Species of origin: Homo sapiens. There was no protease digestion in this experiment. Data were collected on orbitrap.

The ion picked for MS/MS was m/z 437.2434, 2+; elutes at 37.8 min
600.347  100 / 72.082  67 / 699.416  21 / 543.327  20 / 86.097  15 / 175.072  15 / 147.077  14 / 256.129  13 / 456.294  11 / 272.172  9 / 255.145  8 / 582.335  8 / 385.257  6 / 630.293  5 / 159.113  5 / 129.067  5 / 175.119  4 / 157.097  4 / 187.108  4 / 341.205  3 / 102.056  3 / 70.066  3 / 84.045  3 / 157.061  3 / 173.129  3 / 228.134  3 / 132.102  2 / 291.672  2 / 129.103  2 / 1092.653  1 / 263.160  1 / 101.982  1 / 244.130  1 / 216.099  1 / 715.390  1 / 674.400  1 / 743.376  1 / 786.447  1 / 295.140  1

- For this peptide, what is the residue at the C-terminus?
  The residue is arginine (R).

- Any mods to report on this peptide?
  No, none to report.

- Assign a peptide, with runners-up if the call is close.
  - SSVGSALPR (0.99)

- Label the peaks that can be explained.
  600.347 = y(6); 72.082 = imm. V; 699.416 = y(7); 543.327 = y(5); 86.097 = imm. L/I; 175.072 = b(2); 147.077 = a(2); 256.129 = b(3)-H2O; 456.294 = y(4); 272.172 = y(2); 255.145 = y(2)-NH3; 582.335 = y(6)-H2O; 385.257 = y(3); 159.113 = int SV-CO; 175.119 = y(1); 157.097 = int VG; 187.108 = int SV; 341.205 = y(7)-H2O(2+); 70.066 = imm. P; 157.061 = b(2)-H2O; 291.672 = y(6)-H2O(2+); 129.103 = int VG-CO; 263.160 = y(5)-H2O(2+); 244.130 = int SVG; 216.099 = int GSA; 786.447 = y(8)

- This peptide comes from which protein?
  Type 2 phosphatidylinositol 4,5-bisphosphate 4-phosphatase (PIP4P2, Q8N4L2), residues 181 to 189.

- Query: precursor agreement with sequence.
  We calculate m/z 437.2431, so the error is +0.8 ppm.

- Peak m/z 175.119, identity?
  At m/z 175.119: y(1), corresponding to the last residue (R), charge 1+.